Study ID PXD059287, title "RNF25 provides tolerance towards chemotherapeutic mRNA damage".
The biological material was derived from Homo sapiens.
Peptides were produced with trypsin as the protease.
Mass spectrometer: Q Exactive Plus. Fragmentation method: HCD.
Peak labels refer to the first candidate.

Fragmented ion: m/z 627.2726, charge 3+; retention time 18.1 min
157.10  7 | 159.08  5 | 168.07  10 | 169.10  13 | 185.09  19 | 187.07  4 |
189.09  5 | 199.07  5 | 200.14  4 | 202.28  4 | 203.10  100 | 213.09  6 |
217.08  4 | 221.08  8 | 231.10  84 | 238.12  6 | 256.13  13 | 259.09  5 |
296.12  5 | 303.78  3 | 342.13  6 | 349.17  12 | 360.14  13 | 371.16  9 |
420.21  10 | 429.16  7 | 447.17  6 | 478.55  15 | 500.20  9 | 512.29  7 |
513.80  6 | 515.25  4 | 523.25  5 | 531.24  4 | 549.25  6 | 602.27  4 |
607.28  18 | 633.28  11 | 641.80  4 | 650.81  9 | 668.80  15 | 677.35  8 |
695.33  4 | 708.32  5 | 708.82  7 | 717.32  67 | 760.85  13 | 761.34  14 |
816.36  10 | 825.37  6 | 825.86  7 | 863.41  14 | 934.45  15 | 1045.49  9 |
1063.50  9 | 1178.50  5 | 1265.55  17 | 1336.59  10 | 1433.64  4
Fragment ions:
221.08 y2
349.17 y3
420.21 y4
549.25 y5
677.35 y6
863.41 y8
934.45 y9
1063.50 y10
1178.50 y11
1265.55 y12
633.28 y12^2+
1336.59 y13
668.80 y13^2+
1433.64 y14
717.32 y14^2+
760.85 y15^2+
825.37 y16^2+
231.10 b2
360.14 b3
447.17 b4
531.24 y5-18
1045.49 y10-18
523.25 y10-18^2+
708.32 y14-18^2+
708.82 y14-17^2+
816.36 y16-18^2+
213.09 b2-18
342.13 b3-18
429.16 b4-18
203.10 a2
157.10 internal-SP-28
159.08 internal-AS
169.10 internal-PA
185.09 internal-SP
187.07 internal-GE
189.09 internal-ES-28
199.07 internal-ES-18
200.14 internal-AK
217.08 internal-ES
238.12 internal-SPA-18
256.13 internal-SPA
259.09 internal-EE
371.16 internal-PASD
500.20 internal-PASDE
761.34 y15^2+ M+1
825.86 y16^2+ M+1
Likeliest peptide: TEESPASDEAGEKEAKSD (0.99)
Formula: C74H118N20O37
Calculated monoisotopic mass: 1878.7967 Da
Precursor mass error: -0.4 ppm
Matched intensity: 87%
Bonds covered: 14 of 17
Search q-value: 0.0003
Measured neutral mass: 1878.796 Da